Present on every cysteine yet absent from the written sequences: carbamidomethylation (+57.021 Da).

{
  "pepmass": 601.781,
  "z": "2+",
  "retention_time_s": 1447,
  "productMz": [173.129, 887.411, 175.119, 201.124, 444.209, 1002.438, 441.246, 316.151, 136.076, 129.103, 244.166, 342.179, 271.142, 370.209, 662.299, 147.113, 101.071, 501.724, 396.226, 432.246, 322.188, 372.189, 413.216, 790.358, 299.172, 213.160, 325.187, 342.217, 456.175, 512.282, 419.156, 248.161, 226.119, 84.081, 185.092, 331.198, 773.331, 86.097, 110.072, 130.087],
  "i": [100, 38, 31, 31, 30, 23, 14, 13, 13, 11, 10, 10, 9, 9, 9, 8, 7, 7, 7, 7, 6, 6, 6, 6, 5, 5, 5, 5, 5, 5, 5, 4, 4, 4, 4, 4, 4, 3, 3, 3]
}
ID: TVDPQDDTSPK
ID confidence: almost certain, 99%
Alternative assignments: none close
Bonds covered: 8 of 10 | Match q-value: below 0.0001 | Source protein: Uncharacterized protein (Esi_0430_0005, D8LN90) | Stretches of unproven order: T1-V2
Fragment annotation: {"173.129": "a2", "887.411": "y8", "201.124": "b2", "444.209": "y8 2+", "1002.438": "y9", "316.151": "b3", "129.103": "y1-H2O", "244.166": "y2", "662.299": "y6", "147.113": "y1", "101.071": "Q immonium", "501.724": "y9 2+", "432.246": "y4", "790.358": "y7", "456.175": "int. DPQD", "226.119": "int. PQ", "84.081": "K-NH3 immonium", "185.092": "int. SP", "331.198": "y3", "773.331": "y7-NH3", "130.087": "y1-NH3"}

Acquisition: Species sampled: Ectocarpus siliculosus. Sample details: strain: Ec32; material: histones from isolated nuclei; extract: acid-extracted histones, SDS-PAGE gel band, protease digest. The proteins were cleaved with trypsin. Mass spectrometer Q Exactive HF-X, fragmentation HCD.